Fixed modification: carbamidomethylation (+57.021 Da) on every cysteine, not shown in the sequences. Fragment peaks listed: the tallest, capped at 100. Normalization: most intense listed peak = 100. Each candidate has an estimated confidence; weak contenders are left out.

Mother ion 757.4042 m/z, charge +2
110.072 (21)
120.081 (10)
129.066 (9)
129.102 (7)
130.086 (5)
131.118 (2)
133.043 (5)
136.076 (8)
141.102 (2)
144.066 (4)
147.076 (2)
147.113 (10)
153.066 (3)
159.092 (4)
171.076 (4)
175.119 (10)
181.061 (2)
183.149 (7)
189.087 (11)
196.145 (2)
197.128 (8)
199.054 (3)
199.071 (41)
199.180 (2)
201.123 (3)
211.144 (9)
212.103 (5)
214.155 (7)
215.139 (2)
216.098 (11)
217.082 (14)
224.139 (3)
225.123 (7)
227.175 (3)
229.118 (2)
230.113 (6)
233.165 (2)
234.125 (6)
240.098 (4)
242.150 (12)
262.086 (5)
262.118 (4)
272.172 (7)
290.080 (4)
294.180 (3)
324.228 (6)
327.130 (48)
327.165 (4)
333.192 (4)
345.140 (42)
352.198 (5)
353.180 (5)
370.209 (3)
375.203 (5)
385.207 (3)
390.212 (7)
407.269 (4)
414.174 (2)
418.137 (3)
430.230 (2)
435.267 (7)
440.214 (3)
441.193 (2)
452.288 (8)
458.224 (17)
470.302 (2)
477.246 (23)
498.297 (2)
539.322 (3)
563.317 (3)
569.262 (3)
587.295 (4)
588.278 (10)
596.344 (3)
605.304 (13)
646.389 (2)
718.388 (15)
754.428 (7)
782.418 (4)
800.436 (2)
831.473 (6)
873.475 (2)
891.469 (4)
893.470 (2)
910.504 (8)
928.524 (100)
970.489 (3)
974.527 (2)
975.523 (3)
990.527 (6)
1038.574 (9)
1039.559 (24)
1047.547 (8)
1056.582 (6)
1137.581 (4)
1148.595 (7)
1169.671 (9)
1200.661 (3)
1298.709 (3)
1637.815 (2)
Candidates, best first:
* DTQLQPLLQSGWK [almost certain, 99%]
Mods: none
Elemental formula: C68H108N18O21
Calculated monoisotopic mass: 1512.7936 Da
Precursor error: +0.1 ppm
Explained intensity: 66%
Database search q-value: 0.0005
Protein match: 4a-hydroxytetrahydrobiopterin dehydratase (LOC118275911, A0A2H1W3E9)
Protein positions: 59-71
Taxon: Spodoptera frugiperda
Assignments: y8+ at 928.52 | b3-H2O+ at 327.13 | b3+ at 345.14 | b2-H2O+ at 199.07 | y9-NH3+ at 1039.56 | y4+ at 477.25 | b4+ at 458.22 | y6+ at 718.39 | b2+ at 217.08 | y5+ at 605.30 | int(QL) at 242.15 | int(QS) at 216.10 | a2+ at 189.09 | y1+ at 147.11 | y5-NH3+ at 588.28 | y9-H2O+ at 1038.57 | int(PL) at 211.14 | y10+ at 1169.67 | int(LQPL) at 452.29 | y1-H2O+ at 129.10 | int(PL-CO) at 183.15 | y3+ at 390.21 | int(QL-CO) at 214.16 | y9+ at 1056.58 | int(PLL) at 324.23 | int(TQ) at 230.11 | y7+ at 831.47 | int(TQ-H2O) at 212.10 | y1-NH3+ at 130.09 | Imm-W at 159.09 | y2+ at 333.19 | y5-H2O+ at 587.30 | b4-H2O+ at 440.21 | int(QLQ) at 370.21 | int(PLLQS) at 539.32 | int(LL) at 227.18 | int(PLLQSG) at 596.34 | b5-NH3+ at 569.26 | int(LL-CO) at 199.18 | a4+ at 430.23

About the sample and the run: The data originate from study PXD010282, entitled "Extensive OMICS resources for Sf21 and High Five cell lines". The study covers Spodoptera frugiperda and Trichoplusia ni. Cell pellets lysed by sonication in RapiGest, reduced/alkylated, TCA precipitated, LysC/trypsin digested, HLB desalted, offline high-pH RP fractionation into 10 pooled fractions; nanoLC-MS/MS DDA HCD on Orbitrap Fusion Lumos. Sample details: strain: Sf21; material: cells; extract: tryptic peptides, high pH reversed-phase prefractionated; method: MaxQuant Andromeda peak list, HCD FTMS. Digested with trypsin. The software merged each recognised isotope cluster into one peak at charge 1.